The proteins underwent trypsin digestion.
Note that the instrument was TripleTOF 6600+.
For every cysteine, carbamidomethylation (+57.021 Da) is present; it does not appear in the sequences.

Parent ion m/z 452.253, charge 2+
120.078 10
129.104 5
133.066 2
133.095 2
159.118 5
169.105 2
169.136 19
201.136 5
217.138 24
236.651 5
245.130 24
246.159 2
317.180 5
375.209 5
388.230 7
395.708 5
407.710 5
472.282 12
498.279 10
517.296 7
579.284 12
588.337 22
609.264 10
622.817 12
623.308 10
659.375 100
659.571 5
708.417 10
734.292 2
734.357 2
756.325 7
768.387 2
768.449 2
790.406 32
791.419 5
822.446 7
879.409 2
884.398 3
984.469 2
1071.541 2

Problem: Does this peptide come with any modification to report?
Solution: No reportable modification.

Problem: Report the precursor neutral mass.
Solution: Subtract 1.00728 from the m/z and multiply the result by 2: 902.491 Da.

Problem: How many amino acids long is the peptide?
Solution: 9 residues in total.

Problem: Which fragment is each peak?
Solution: y5+ 517.296, y6+ +A 588.337, y7+ +A 659.375, y8+ +M 790.406, y8++ 395.708, b2+ +LM 245.130, a2+ 217.138

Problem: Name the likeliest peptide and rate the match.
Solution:
#1 LMAAEAGLK 95%

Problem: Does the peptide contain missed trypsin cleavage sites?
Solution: None were missed.

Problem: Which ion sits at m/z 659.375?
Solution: Peak at m/z 659.375, assigned y7+: the last 7 residues (AAEAGLK), charge 1+.

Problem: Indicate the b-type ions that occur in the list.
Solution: b2.